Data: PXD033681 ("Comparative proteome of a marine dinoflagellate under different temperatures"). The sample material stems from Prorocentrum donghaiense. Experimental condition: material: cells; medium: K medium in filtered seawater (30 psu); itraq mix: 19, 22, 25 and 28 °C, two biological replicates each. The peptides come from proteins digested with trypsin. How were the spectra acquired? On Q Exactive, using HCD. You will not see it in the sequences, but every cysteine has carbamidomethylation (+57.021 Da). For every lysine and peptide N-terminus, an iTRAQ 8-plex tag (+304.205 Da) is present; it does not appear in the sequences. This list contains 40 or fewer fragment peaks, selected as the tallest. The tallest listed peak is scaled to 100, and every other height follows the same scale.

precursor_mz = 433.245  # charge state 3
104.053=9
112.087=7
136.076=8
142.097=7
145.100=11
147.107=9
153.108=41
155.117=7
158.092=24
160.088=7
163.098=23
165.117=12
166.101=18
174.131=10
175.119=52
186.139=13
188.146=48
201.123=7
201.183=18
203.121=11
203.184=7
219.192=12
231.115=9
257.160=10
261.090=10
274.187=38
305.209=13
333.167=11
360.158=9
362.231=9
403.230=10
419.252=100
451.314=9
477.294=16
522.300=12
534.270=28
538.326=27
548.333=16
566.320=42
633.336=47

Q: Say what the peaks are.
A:
y1	175.12
y2	274.19
y3	403.23
y4	534.27
y5	633.34
b1	419.25
b2	566.32
y1-NH3	158.09
y2-NH3	257.16
a2	538.33
VM-CO internal	203.12
VM internal	231.12
ME internal	261.09
VME internal	360.16
imm(M)	104.05
imm(R-NH3)	112.09

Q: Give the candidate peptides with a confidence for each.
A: NFVVMEVR 99%

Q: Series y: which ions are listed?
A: y1, y2, y3, y4 and y5.

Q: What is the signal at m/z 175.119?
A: Identity of m/z 175.119: y1 - the last residue (R), charge 1+.

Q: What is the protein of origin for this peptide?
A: B30.2/SPRY domain-containing protein (PCOR1329_LOCUS33903, A0ABN9SZ08, Prorocentrum cordatum), residues 835 to 842.

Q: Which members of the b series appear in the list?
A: b1 and b2.